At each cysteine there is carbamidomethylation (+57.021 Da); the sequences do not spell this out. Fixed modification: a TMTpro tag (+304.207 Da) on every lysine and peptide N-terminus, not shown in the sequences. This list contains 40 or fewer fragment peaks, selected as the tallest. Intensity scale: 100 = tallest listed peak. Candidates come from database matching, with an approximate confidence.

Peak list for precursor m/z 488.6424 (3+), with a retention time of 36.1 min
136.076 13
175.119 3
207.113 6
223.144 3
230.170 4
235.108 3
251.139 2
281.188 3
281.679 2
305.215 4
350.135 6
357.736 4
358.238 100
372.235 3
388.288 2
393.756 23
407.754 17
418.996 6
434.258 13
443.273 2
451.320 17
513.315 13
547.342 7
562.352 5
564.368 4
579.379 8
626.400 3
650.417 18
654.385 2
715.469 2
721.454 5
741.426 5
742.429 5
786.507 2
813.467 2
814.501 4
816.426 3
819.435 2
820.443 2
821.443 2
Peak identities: y2-NH3 2+ = 281.679, cleaved tag = 305.215, y1 = 451.320, y2-NH3 = 562.352, y2 = 579.379, y3 = 650.417, a5 = 786.507, b5 = 814.501
Candidates:
- ITPTPAQK, probability 90%
Theoretical neutral mass: 1462.9005 Da | Precursor error: +3.4 ppm | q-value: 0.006 | Protein: Protein phosphatase 1 regulatory subunit 12C (Ppp1r12c, Q3UMT1) | Location: 473-480 | Organism: Mus musculus

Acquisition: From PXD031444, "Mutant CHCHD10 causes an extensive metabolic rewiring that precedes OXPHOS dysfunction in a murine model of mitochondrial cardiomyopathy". The sample comes from Mus musculus. Sample details: material: heart. Enzyme: trypsin. Instrument: Orbitrap Fusion Lumos; fragmentation: HCD.